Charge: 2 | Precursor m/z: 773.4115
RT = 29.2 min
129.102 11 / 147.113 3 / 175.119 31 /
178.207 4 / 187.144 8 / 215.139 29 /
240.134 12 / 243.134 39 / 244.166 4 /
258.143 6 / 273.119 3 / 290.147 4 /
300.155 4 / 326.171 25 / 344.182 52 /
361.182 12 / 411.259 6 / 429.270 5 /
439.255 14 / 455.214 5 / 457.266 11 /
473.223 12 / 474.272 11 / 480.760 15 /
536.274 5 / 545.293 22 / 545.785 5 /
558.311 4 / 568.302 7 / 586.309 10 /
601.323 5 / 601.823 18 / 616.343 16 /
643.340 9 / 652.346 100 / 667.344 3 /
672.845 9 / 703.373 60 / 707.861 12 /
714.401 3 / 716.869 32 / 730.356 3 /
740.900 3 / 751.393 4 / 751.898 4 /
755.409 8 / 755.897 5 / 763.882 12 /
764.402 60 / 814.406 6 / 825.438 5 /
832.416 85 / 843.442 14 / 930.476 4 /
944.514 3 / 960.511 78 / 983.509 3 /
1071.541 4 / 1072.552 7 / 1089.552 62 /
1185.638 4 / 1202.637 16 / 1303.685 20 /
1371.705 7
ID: IETLEKESAALADR 99%
Modified residues: none; Chemical formula: C65H112N18O25; Calculated monoisotopic mass: 1544.8046 Da; Explained intensity: 88%; Bonds covered: 12 of 13; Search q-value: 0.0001; Order not shown by the fragments: none
Fragment matches:
y1 175.12
a2 215.14
int. EK-18 240.13
b2 243.13
int. EK 258.14
y2-17 273.12
y2 290.15
int. LAD 300.16
b3-18 326.17
b3 344.18
y3 361.18
a4 429.27
b4-18 439.26
b4 457.27
int. ETLE 473.22
y4 474.27
y9^2 480.76
y10-18^2 536.27
a5 558.31
b5-18 568.30
b5 586.31
y11^2 601.82
y6 616.34
y12-18^2 643.34
y12^2 652.35
y7 703.37
y13-18^2 707.86
b6 714.40
y13^2 716.87
precursor-18^2 764.40
y8-18 814.41
b7-18 825.44
y8 832.42
b7 843.44
b8 930.48
y9 960.51
b9-18 983.51
y10-18 1071.54
b10 1072.55
y10 1089.55
b11 1185.64
y11 1202.64
y12 1303.69
b13 1371.71

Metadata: The sample: run type: standard; material: synthetic tryptic peptide pool. Mass spectrometer: Orbitrap Fusion ETD. Fragmentation method: HCD. Material: synthetic peptides.